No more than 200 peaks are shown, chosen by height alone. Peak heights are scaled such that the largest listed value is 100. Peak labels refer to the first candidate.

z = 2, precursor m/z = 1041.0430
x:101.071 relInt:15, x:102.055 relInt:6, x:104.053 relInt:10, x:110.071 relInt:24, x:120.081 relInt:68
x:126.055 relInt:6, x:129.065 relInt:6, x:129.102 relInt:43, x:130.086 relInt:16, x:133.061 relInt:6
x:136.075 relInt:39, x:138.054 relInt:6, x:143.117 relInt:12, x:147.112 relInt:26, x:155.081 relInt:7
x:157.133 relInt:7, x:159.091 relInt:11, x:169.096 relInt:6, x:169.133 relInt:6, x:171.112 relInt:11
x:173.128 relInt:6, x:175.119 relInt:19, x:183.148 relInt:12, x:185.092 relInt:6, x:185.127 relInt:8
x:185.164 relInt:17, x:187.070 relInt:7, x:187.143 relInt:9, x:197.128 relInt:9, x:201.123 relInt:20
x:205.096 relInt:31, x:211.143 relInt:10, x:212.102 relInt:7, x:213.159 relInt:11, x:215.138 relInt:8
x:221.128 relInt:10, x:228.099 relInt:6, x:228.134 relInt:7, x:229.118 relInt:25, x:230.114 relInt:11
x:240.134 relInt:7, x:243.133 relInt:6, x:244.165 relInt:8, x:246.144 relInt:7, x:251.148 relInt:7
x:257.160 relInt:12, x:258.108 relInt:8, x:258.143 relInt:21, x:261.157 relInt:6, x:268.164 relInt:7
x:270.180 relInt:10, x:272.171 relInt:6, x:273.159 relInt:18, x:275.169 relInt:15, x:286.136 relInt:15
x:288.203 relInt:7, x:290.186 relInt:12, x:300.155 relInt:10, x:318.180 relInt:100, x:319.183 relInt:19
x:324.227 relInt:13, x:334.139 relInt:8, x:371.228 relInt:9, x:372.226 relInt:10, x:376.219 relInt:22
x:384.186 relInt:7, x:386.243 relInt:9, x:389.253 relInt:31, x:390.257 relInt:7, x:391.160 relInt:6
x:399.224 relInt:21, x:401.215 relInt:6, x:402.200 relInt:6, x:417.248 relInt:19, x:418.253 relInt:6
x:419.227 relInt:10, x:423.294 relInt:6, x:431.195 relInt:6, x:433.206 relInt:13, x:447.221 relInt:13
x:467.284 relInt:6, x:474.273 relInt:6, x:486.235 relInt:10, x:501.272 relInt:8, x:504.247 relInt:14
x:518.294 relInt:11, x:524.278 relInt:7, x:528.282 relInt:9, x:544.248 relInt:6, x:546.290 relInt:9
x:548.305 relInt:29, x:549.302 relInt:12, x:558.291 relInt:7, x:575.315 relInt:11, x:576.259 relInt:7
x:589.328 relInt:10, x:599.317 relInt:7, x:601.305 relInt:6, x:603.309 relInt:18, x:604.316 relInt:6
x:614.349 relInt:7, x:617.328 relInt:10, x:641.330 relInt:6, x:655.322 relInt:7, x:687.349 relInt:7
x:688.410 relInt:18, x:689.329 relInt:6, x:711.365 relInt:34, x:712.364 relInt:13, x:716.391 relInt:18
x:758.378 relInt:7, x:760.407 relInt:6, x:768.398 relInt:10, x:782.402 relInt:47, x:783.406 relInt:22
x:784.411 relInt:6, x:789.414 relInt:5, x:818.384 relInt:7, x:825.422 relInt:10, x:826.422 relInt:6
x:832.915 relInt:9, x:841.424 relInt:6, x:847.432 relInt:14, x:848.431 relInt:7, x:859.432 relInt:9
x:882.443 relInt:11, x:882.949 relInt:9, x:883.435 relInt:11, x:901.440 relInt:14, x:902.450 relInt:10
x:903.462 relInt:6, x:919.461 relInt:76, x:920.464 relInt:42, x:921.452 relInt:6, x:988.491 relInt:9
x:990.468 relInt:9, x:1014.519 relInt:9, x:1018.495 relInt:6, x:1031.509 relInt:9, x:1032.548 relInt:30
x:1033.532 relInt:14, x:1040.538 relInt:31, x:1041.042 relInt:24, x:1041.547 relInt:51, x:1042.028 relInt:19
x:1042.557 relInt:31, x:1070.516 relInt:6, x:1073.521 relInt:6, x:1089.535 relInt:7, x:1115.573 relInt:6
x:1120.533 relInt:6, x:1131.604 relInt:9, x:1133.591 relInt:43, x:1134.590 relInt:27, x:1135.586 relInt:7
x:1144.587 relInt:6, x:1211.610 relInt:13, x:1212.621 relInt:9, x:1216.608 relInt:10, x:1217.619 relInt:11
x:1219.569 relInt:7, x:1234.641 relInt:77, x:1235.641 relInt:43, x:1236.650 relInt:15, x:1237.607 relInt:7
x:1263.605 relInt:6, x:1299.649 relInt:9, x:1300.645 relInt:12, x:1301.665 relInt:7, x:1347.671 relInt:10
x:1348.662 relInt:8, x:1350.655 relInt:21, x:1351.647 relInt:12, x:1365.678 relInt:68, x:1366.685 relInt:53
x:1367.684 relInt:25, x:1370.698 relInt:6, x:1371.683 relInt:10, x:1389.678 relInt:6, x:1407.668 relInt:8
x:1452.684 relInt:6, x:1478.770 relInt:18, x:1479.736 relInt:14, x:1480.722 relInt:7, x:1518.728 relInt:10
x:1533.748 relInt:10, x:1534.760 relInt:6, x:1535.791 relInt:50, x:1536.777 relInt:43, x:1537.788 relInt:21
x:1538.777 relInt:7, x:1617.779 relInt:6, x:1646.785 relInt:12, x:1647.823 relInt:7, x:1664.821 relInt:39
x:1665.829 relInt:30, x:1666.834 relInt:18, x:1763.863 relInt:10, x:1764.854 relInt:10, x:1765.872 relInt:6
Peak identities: 147.11 = y1; 275.17 = y2; 376.22 = y3; 548.31 = y5; 711.37 = y6; 782.40 = y7; 919.46 = y8; 1032.55 = y9; 1133.59 = y10; 1234.64 = y11; 1365.68 = y12; 1478.77 = y13; 1535.79 = y14; 768.40 = y14++; 1664.82 = y15; 832.92 = y15++; 1763.86 = y16; 882.44 = y16++; 205.10 = b2; 318.18 = b3; 417.25 = b4; 546.29 = b5; 603.31 = b6; 716.39 = b7; 847.43 = b8; 1299.65 = b12; 1370.70 = b13; 1533.75 = b14; 129.10 = y1-H2O; 130.09 = y1-NH3; 257.16 = y2-H2O; 258.14 = y2-NH3; 901.44 = y8-H2O; 1014.52 = y9-H2O; 1115.57 = y10-H2O; 558.29 = y10-H2O++; 1216.61 = y11-H2O; 1217.62 = y11-NH3; 1347.67 = y12-H2O; 1646.79 = y15-H2O; 1647.82 = y15-NH3; 528.28 = b5-H2O; 1031.51 = b10-H2O; 1144.59 = b11-H2O; 641.33 = b12-H2O++; 758.38 = b14-H2O++; 290.19 = a3; 389.25 = a4; 518.29 = a5; 575.32 = a6; 1041.04 = precursor++; 143.12 = GI-CO internal; 171.11 = GI internal; 185.16 = IV-CO internal; 187.07 = EG internal; 187.14 = TI-CO internal; 197.13 = TI-H2O internal; 201.12 = VE-CO internal; 212.10 = TQ-H2O internal; 213.16 = IV internal; 215.14 = TI internal; 229.12 = VE internal; 230.11 = TQ internal; 251.15 = IH internal; 270.18 = GIV internal; 300.16 = EGL internal; 334.14 = MTT internal; 399.22 = GIVE internal; 402.20 = TATQ internal; 431.20 = EGLM internal; 101.07 = Imm-Q; 102.06 = Imm-E; 104.05 = Imm-M; 110.07 = Imm-H; 120.08 = Imm-F; 136.08 = Imm-Y; 319.18 = b3 isotope; 390.26 = a4 isotope; 418.25 = b4 isotope; 604.32 = b6 isotope; 712.36 = y6 isotope; 783.41 = y7 isotope; 784.41 = y7 2nd isotope; 848.43 = b8 isotope; 882.95 = y16++ isotope; 902.45 = y8-H2O isotope; 903.46 = y8-H2O 2nd isotope; 920.46 = y8 isotope; 1041.55 = precursor++ isotope; 1134.59 = y10 isotope; 1135.59 = y10 2nd isotope; 1235.64 = y11 isotope; 1236.65 = y11 2nd isotope; 1300.65 = b12 isotope; 1366.69 = y12 isotope; 1367.68 = y12 2nd isotope; 1534.76 = b14 isotope; 1665.83 = y15 isotope; 1666.83 = y15 2nd isotope; 1764.85 = y16 isotope; 1765.87 = y16 2nd isotope
Putative peptide: FGIVEGLMTTIHAYTATQK (0.99)
Mods: none | Monoisotopic mass: 2080.0663 Da | Stretches of unproven order: F1-G2, T15-A16

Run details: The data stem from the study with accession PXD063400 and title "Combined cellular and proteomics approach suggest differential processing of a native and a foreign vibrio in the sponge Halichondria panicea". The origin of the sample is Halichondria panicea. Sample details: material: dissociated sponge cells. The protease used was trypsin. The peptide ions were fragmented by HCD; the mass spectrometer was Q Exactive Plus.